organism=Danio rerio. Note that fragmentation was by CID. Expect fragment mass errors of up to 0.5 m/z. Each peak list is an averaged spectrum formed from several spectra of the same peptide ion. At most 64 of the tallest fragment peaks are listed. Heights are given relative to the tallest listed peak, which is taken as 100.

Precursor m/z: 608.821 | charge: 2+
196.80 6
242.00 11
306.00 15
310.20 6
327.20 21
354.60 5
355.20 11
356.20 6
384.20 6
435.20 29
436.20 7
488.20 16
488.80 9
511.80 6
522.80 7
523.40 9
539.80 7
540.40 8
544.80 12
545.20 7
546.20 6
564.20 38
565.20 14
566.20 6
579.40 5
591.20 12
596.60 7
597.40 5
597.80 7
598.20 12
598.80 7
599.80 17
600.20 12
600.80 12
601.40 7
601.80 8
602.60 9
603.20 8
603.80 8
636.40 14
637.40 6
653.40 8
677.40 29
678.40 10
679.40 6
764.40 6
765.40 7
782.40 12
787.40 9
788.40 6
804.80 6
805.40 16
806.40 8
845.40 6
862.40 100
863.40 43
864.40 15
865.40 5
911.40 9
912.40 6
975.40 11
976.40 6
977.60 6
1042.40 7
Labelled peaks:
m/z 242.00: b3
m/z 306.00: y2
m/z 327.20: a4
m/z 355.20: b4
m/z 384.20: a5
m/z 435.20: y3
m/z 436.20: y3+i
m/z 488.20: y8²⁺
m/z 540.40: b6
m/z 544.80: y9²⁺
m/z 564.20: y4
m/z 565.20: y4+i
m/z 599.80: p-H2O²⁺
m/z 636.40: b7-NH3
m/z 637.40: b7-NH3+i
m/z 653.40: b7
m/z 677.40: y5
m/z 678.40: y5+i
m/z 764.40: b8-H2O
m/z 765.40: b8-NH3
m/z 782.40: b8
m/z 787.40: y6-H2O
m/z 805.40: y6
m/z 806.40: y6+i
m/z 845.40: y7-NH3
m/z 862.40: y7
m/z 863.40: y7+i
m/z 911.40: b9
m/z 912.40: b9+i
m/z 975.40: y8
m/z 976.40: y8+i
m/z 1042.40: b10
Top candidate: AGLLGQLEEMR, secure
Modifications: none
Calculated monoisotopic mass: 1215.6282 Da
Explained intensity: 68%
Order not fixed by the main ion series: A1-G2